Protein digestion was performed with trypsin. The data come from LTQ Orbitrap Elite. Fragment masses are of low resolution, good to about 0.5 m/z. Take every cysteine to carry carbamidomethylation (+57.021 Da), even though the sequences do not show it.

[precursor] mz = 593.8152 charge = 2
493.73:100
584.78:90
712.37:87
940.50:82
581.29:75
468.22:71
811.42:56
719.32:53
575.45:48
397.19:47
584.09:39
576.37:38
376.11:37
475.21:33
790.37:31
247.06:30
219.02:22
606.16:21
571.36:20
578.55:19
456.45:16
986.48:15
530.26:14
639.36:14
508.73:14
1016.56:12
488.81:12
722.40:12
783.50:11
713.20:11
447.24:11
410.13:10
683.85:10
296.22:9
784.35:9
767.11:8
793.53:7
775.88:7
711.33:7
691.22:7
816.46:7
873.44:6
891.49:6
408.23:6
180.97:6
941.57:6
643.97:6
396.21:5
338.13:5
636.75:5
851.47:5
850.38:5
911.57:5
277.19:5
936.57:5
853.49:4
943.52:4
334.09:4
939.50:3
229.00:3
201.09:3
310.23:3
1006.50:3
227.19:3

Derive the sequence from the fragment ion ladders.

The precursor is at m/z 593.8152, its charge is 2+, and its neutral mass is 1185.616 Da.

Series: y; read from: C-terminus; start: water plus a proton (19.018):
y(n) 180.97: +161.95 = a stretch of undetermined residues
y(n) 296.22: +115.25 = D
y(n) 397.19: +100.97 = T
y(n) 468.22: +71.03 = A
y(n) 581.29: +113.07 = L/I
y(n) 712.37: +131.08 = M
y(n) 811.42: +99.05 = V
y(n) 940.50: +129.08 = E
How far from the last y ion to MH+? 246.12 = a gap (could be D + M, or F + V, or M(+15.99) + V, in either order)

b ladder, starting at 1.007 for a proton, read from the N-terminus:
b2 247.06: +246.05 = a gap (could be D + M, or F + V, or M(+15.99) + V, in either order)
b3 376.11: +129.05 = E
b4 475.21: +99.10 = V
b5 606.16: +130.95 = M
b6 719.32: +113.16 = L/I
b7 790.37: +71.05 = A
b8 891.49: +101.12 = T
b9 1006.50: +115.01 = D
Going from the last b ion to the whole peptide (MH+ minus water): 162.11 = a stretch of undetermined residues

Reading, N- to C-terminus: <246.05>EVMLATD<161.95> (unresolved stretches are given as masses). Each L may be isoleucine.

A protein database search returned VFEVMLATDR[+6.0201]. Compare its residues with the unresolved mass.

246.05 Da is VF, whose residues add up to 246.137.
161.95 Da is R[+6.0201], whose residues add up to 162.121.
The peptide's calculated mass is 1185.616 Da.

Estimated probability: 99%
What each peak is: y1+ at 180.97, a2+ at 219.02, b2-H2O+ at 229.00, b2+ at 247.06, y2+ at 296.22, b3+ at 376.11, y3+ at 397.19, a4+ at 447.24, y4+ at 468.22, b4+ at 475.21, y5+ at 581.29, parent-H2O++ at 584.78, b5+ at 606.16, y6+ at 712.37, y6+ iso1 at 713.20, b6+ at 719.32, b7+ at 790.37, y7-H2O+ at 793.53, y7+ at 811.42, b8-H2O+ at 873.44, b8+ at 891.49, y8+ at 940.50, y8+ iso1 at 941.57, b9+ at 1006.50